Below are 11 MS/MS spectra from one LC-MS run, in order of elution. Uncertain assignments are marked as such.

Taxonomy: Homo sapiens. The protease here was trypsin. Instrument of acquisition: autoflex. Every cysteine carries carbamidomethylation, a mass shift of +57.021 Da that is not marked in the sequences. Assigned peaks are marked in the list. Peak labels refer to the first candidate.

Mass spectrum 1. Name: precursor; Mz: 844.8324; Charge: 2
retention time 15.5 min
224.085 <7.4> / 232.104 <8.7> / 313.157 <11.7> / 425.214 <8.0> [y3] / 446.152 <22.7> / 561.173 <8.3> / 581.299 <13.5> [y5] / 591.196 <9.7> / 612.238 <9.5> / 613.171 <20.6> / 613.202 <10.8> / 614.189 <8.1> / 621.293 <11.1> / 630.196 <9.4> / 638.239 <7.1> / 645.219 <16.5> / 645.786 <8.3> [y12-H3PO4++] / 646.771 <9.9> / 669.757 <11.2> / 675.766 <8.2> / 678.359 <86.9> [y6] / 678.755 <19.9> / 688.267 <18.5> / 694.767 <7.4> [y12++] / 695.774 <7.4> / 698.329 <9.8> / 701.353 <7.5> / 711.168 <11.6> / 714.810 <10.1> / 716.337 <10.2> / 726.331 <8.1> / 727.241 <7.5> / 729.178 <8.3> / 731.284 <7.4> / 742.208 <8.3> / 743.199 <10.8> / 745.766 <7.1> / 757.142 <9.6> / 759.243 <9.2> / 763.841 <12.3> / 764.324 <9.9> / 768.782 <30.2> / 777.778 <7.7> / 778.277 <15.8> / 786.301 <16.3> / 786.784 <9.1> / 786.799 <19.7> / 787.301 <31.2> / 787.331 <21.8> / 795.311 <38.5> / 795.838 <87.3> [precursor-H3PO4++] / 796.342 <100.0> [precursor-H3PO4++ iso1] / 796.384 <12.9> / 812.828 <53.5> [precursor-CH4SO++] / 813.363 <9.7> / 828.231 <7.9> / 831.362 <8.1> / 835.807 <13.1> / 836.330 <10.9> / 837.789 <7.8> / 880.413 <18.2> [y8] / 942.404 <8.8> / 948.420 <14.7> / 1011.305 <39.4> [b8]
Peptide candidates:
- YHGHS(ph)M(ox)SDPGVSYR	strong, 90%
Precursor neutral mass: 1687.650 Da

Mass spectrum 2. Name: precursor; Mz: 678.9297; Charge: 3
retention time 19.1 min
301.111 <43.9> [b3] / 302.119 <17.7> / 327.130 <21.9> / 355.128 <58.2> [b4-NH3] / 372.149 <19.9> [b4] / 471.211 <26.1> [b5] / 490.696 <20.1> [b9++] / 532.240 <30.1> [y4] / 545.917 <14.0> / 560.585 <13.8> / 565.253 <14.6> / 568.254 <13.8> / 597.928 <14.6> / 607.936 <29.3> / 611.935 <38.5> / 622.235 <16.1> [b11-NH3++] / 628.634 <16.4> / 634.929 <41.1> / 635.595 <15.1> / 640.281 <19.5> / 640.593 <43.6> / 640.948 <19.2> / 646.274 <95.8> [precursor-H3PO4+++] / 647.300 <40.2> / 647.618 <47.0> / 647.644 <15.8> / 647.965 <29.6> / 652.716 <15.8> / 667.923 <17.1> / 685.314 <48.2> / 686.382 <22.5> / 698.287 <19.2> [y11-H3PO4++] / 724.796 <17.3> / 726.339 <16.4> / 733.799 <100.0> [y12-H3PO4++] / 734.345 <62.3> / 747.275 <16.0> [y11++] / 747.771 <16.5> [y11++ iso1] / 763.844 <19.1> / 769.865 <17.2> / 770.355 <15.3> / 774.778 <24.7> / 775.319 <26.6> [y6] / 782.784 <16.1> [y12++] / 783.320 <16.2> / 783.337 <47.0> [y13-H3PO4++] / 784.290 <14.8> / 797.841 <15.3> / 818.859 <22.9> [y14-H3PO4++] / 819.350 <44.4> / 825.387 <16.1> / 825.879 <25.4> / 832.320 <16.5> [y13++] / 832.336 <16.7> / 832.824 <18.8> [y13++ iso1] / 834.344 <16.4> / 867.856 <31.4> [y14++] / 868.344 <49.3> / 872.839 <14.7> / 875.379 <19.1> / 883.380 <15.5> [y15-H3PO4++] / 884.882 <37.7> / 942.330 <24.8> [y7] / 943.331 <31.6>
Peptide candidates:
- GNEAVAS(ph)RDLS(ph)ENNDQR	very strong, 99%
Source protein: Golgi membrane protein 1 (GOLM1, Q8NBJ4)
Precursor neutral mass: 2033.767 Da

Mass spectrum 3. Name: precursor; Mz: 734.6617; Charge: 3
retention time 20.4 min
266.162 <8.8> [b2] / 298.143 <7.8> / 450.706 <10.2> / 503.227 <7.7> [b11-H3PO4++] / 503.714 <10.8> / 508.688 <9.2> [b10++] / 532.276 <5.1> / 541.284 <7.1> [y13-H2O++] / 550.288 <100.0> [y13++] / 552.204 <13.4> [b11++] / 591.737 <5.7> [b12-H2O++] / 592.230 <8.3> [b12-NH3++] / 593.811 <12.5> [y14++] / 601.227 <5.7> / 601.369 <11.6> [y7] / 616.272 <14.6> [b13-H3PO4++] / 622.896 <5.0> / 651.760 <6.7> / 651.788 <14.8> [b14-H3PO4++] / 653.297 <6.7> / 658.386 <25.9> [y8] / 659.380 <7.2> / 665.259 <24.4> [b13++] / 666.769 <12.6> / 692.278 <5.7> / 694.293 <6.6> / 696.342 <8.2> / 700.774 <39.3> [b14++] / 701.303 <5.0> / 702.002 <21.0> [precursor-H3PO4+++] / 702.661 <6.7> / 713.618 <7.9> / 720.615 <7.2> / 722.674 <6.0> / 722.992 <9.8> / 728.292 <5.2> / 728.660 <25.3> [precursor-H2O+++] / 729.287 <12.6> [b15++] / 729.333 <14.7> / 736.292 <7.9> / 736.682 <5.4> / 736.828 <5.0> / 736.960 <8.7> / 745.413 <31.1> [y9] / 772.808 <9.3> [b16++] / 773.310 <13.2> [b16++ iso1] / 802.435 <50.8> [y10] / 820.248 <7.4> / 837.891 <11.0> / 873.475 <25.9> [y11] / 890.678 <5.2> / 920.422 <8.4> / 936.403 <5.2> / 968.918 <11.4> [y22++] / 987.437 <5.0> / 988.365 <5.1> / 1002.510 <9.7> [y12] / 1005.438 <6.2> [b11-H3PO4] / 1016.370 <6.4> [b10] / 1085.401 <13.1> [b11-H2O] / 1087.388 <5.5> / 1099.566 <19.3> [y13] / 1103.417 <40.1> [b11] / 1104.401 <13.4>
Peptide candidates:
- KHPGGGES(ph)DASPEAGSGGGGVALK	strong, 85%
- something else	very weak, 15%
Source protein: Large neutral amino acids transporter small subunit 2 (SLC7A8, Q9UHI5)
Precursor neutral mass: 2200.963 Da

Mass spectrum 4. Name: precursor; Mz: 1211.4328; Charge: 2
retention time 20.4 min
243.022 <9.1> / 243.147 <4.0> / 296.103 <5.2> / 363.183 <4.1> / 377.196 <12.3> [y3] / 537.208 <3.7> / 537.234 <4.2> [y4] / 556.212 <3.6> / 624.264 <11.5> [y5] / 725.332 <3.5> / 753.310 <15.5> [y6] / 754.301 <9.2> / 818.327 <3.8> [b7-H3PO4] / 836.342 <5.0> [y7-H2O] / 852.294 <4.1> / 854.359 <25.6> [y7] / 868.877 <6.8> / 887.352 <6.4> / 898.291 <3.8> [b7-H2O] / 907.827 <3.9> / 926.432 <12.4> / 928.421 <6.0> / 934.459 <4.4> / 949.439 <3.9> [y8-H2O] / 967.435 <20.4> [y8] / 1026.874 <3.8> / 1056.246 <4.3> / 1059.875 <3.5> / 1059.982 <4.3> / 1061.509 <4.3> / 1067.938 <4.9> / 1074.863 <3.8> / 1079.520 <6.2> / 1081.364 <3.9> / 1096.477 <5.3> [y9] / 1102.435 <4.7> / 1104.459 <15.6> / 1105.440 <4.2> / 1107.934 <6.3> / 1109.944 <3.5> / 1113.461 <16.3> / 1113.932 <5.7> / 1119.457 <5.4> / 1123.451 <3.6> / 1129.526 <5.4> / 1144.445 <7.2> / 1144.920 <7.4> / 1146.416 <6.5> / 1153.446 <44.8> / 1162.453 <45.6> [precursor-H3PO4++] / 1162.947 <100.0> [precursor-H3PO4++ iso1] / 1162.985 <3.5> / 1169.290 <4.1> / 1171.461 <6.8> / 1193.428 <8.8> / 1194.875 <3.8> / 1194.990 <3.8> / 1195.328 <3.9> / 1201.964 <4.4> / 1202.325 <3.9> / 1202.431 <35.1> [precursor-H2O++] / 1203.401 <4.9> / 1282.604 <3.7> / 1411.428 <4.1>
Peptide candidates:
- ET(ph)TCSKES(ph)NEELTESCETK	very weak, 30%
- ETTCS(ph)KES(ph)NEELTESCETK	very weak, 30%
- ETT(ph)CSKES(ph)NEELTESCETK	very weak, 25%
- something else	very weak, 15%
Same sequence; the site is what is uncertain.
Source protein: Kininogen-1 (KNG1, P01042)
Precursor neutral mass: 2420.851 Da

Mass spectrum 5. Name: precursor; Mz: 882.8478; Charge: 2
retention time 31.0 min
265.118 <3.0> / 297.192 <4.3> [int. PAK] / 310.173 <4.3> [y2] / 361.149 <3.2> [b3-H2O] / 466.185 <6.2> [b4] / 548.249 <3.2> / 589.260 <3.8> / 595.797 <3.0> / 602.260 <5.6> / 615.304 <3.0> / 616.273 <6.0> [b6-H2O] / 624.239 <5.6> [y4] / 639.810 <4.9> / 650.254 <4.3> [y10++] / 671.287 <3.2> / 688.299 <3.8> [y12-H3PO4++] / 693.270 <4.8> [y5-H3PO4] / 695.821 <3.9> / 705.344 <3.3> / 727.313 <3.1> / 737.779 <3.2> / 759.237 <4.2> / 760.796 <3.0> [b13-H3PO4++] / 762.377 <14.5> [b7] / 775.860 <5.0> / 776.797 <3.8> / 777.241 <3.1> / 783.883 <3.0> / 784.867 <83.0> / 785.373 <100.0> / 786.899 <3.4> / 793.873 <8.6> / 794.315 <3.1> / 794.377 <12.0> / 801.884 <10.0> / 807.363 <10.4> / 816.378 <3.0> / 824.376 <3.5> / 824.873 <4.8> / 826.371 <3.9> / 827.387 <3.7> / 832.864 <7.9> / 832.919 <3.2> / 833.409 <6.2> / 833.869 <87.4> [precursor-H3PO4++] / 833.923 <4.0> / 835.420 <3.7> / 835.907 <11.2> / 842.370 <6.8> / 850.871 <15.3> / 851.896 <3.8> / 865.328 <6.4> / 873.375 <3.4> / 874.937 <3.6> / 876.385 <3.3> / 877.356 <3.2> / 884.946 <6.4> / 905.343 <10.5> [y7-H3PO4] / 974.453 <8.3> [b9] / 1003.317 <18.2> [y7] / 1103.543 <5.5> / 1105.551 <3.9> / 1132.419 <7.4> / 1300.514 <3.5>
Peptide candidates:
- YQSSPAKPDS(ph)S(ph)FYK	strong, 85%
- YQSSPAKPDS(ph)SFY(ph)K	very weak, 15%
Same sequence; the site is what is uncertain.
Source protein: Band 3 anion transport protein (SLC4A1, P02730)
Precursor neutral mass: 1763.681 Da

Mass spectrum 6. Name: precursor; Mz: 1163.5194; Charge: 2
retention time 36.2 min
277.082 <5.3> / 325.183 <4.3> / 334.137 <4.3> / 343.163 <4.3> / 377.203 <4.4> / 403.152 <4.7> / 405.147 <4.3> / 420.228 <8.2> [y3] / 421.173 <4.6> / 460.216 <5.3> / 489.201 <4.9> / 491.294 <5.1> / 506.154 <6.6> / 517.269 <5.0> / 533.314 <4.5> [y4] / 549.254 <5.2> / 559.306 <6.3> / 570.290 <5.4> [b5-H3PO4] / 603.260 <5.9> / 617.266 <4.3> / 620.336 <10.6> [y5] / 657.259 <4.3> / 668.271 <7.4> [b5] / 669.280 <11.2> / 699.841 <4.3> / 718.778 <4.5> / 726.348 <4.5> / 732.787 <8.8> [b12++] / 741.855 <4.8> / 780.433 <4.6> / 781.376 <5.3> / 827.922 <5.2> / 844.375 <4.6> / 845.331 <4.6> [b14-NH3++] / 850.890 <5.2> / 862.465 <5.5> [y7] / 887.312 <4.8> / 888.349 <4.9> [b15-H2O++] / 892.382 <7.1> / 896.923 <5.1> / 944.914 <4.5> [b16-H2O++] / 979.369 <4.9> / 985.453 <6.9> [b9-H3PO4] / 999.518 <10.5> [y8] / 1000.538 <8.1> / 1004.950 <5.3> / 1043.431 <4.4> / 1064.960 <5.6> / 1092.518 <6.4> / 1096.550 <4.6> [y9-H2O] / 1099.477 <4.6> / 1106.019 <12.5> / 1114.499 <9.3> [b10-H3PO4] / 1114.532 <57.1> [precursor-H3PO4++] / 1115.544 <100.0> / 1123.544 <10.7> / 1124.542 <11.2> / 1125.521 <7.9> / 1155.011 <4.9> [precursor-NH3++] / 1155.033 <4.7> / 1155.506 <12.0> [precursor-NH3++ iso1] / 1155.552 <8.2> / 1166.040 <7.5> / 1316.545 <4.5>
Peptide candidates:
- RKTS(ph)DANETEDHLESLICK	weak, 60%
- RKT(ph)SDANETEDHLESLICK	very weak, 25%
Same sequence; the site is what is uncertain.
Source protein: Nuclear cap-binding protein subunit 1 (NCBP1, Q09161)
Precursor neutral mass: 2325.024 Da

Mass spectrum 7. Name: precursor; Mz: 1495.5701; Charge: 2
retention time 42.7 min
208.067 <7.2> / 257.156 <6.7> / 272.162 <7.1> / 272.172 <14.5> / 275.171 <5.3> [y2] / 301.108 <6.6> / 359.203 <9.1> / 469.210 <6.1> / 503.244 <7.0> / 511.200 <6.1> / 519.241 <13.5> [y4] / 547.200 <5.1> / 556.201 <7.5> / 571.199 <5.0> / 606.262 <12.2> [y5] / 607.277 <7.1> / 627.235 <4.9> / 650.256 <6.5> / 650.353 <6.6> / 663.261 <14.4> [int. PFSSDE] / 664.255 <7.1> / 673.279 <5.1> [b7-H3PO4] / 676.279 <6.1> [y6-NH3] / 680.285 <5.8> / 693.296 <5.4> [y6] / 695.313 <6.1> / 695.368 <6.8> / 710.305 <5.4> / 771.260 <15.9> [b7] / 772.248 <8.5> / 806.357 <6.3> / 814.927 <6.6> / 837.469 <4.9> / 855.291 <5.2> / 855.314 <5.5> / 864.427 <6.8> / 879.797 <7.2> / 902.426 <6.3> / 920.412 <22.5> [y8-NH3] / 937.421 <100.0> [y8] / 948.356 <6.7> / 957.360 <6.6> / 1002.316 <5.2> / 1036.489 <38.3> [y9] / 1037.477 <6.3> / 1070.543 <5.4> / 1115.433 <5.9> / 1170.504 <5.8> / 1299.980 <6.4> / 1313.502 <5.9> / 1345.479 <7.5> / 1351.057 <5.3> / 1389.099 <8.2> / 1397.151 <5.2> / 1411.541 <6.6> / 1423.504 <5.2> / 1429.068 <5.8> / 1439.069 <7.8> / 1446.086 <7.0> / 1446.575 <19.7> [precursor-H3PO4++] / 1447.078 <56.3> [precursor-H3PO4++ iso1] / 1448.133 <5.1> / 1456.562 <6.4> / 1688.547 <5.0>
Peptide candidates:
- RS(ph)STSGDT(ph)EEEEEEEVVPFSSDEQK	very weak, 25%
- RSS(ph)TSGDT(ph)EEEEEEEVVPFSSDEQK	very weak, 25%
- RSSTS(ph)GDT(ph)EEEEEEEVVPFSSDEQK	very weak, 25%
- RSST(ph)SGDT(ph)EEEEEEEVVPFSSDEQK	very weak, 10%
Same sequence; the site is what is uncertain.
Source protein: Zinc finger protein 185 (ZNF185, O15231)
Precursor neutral mass: 2989.126 Da

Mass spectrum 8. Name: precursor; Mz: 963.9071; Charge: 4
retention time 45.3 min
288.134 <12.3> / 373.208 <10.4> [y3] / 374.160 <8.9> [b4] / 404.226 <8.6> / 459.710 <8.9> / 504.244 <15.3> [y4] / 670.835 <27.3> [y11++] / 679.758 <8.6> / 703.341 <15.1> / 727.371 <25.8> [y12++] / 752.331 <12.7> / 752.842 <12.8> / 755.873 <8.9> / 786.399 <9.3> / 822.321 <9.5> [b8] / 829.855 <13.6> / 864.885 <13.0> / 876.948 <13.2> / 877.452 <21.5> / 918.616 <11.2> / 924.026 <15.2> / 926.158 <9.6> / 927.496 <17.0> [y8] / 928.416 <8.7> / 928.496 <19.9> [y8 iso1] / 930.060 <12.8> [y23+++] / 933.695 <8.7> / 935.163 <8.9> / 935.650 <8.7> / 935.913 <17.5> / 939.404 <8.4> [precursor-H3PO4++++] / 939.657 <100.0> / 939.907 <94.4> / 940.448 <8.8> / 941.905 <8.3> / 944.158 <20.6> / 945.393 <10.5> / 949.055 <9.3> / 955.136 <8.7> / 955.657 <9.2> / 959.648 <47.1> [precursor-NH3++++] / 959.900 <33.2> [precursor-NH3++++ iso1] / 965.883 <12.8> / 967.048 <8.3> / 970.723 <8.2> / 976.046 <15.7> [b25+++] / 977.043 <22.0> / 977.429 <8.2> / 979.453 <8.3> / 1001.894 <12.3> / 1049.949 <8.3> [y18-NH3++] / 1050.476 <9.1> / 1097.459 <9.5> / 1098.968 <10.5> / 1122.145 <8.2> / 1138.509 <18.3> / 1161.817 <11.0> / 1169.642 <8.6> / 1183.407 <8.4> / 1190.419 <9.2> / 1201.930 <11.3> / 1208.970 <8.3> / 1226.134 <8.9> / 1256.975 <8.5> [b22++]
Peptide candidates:
- ANTSGDFEKDDDAY(ph)KTEDSDDIHFEPVVQMPEK	weak, 60%
- ANTSGDFEKDDDAYKTEDS(ph)DDIHFEPVVQMPEK	very weak, 15%
- ANTSGDFEKDDDAYKT(ph)EDSDDIHFEPVVQMPEK	very weak, 5%
- something else	very weak, 20%
Same sequence; the site is what is uncertain.
Precursor neutral mass: 3851.599 Da

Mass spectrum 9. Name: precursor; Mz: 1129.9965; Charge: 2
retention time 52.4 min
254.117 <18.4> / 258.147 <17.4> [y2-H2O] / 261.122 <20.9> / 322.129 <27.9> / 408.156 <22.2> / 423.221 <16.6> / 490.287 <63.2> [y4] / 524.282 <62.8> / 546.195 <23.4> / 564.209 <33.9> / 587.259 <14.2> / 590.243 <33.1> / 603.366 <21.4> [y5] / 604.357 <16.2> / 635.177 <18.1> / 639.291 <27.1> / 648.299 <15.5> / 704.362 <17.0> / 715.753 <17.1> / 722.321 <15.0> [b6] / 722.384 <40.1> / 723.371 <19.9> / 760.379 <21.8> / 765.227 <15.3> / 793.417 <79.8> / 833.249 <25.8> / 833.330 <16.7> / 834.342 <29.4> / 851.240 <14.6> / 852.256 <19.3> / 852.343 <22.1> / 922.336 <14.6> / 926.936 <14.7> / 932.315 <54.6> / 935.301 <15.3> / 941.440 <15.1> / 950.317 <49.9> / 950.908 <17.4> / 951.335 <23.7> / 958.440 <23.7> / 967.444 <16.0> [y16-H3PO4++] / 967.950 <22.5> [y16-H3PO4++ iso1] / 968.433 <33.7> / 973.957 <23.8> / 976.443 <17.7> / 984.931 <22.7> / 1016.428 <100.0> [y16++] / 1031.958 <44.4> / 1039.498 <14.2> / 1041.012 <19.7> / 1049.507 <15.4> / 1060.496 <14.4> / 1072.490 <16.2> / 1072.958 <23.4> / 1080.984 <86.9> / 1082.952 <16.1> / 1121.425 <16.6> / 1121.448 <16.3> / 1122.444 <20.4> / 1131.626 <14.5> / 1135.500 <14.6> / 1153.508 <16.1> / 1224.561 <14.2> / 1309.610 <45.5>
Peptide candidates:
- INPYM(ox)SS(ph)PCHIEMILTEK	very weak, 35%
- INPYMSS(ph)PCHIEM(ox)ILTEK	very weak, 10%
- INPYM(ox)S(ph)SPCHIEMILTEK	very weak, 10%
- something else	weak, 45%
Same sequence; the site is what is uncertain.
Precursor neutral mass: 2257.978 Da

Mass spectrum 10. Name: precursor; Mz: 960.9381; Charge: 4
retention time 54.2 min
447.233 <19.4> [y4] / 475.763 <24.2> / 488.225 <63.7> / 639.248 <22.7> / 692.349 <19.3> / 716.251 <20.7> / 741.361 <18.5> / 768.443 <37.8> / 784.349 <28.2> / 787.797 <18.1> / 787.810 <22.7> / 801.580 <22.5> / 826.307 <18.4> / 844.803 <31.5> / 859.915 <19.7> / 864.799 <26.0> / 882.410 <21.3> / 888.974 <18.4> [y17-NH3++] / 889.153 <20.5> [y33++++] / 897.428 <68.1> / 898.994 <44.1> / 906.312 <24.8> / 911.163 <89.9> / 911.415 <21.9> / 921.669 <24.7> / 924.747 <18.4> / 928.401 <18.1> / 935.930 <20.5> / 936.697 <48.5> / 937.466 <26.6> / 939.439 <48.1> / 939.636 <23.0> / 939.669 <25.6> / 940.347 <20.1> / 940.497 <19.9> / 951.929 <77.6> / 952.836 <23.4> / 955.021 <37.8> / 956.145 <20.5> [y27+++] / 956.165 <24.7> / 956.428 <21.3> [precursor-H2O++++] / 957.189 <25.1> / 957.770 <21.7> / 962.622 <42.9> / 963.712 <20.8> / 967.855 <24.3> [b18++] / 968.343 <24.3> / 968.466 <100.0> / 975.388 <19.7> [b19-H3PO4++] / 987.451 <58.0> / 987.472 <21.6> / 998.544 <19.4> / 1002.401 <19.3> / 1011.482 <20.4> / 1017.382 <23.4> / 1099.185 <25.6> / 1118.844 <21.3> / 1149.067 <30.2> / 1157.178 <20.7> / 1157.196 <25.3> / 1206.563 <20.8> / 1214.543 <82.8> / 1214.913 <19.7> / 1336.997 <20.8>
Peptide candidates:
- TVSSDGCST(ph)PSREEGGCSLASTPATTLHLLQLSGQR	very weak, 10%
- TVSS(ph)DGCSTPSREEGGCSLASTPATTLHLLQLSGQR	very weak, 5%
- TVS(ph)SDGCSTPSREEGGCSLASTPATTLHLLQLSGQR	very weak, 5%
- TVSSDGCS(ph)TPSREEGGCSLASTPATTLHLLQLSGQR	very weak, 5%
- something else	moderate, 75%
Same sequence; the site is what is uncertain.
Precursor neutral mass: 3839.723 Da

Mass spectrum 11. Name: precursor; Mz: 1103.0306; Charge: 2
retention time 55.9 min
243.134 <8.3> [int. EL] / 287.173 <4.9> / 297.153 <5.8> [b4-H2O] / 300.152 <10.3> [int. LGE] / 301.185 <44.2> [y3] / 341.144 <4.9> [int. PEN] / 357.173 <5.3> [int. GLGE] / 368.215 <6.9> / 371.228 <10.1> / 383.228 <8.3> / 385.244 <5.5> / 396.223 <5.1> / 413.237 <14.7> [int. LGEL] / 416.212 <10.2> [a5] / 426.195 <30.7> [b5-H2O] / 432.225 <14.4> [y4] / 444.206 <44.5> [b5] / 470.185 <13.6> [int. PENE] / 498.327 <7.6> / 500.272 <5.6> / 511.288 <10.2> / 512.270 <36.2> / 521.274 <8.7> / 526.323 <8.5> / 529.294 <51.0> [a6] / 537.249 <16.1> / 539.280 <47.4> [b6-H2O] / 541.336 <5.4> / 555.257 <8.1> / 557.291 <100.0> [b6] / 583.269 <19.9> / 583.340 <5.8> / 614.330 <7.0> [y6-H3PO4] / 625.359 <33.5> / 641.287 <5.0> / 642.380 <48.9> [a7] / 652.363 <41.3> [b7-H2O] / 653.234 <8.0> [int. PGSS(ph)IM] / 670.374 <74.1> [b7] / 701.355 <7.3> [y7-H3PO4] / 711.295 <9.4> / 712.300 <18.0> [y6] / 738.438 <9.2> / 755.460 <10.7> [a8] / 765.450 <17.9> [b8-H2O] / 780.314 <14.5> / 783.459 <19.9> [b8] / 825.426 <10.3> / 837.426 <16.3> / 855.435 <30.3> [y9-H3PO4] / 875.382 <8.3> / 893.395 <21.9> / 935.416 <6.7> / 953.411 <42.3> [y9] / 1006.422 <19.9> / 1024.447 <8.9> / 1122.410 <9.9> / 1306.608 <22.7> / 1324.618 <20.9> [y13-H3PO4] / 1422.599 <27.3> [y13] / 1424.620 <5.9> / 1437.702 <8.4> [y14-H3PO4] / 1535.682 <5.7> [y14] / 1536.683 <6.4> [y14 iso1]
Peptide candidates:
- SGLGELILPENEPGSS(ph)IMPGK	strong, 85%
- SGLGELILPENEPGS(ph)SIMPGK	very weak, 5%
Same sequence; the site is what is uncertain.
Source protein: Fumarate hydratase, mitochondrial (FH, P07954)
Precursor neutral mass: 2204.047 Da